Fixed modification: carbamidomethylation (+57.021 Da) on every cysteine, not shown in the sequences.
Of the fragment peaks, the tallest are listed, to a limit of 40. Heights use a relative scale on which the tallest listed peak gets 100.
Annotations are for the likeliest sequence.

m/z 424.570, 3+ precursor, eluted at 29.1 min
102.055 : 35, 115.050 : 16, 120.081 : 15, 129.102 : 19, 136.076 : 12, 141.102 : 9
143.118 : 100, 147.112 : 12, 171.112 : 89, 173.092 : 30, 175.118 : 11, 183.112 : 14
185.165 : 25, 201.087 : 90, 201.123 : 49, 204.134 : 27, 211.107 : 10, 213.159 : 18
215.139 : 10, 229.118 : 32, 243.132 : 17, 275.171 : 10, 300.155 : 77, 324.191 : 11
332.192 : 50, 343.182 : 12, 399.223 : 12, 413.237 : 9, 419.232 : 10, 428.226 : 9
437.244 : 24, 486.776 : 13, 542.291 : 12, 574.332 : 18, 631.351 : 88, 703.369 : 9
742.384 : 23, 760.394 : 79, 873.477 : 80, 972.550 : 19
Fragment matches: 147.112 [y(1) +K], 204.134 [y(2) +G], 275.171 [y(3) +A], 332.192 [y(4) +G], 574.332 [y(5) +K[GG]], 631.351 [y(6) +G], 760.394 [y(7) +E], 873.477 [y(8) +L], 437.244 [y(8)^2], 972.550 [y(9) +V], 486.776 [y(9)^2], 171.112 [b(2) +VA], 300.155 [b(3) +E], 399.223 [b(4) +V], 129.102 [y(1)-18], 742.384 [y(7)-18], 542.291 [y(10)-18^2], 143.118 [a(2)], 173.092 [internal AE-28], 185.165 [internal VL-28], 201.087 [internal AE], 201.123 [internal EV-28], 211.107 [internal EV-18], 213.159 [internal VL], 215.139 [internal LE-28], 229.118 [internal EV], 243.132 [internal LE], 413.237 [internal AEVL], 428.226 [internal GK[GG]GA], 102.055 [Imm-E]
Call: VAEVLEGK[GG]GAGK [99%]
Modifications: a diglycine remnant of ubiquitin on K8 | Explained intensity: 90% | Bonds covered: 10 of 11 | Order taken from the database: V1-A2

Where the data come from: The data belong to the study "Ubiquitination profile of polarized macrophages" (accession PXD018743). The sample analysed here came from Mus musculus. Conditions of this sample: material: macrophages; treatment: vehicle (PBS); extract: K-ε-GG ubiquitin remnant peptide enrichment. The proteins were cleaved with trypsin. Precursors were fragmented using HCD; instrument: Q Exactive.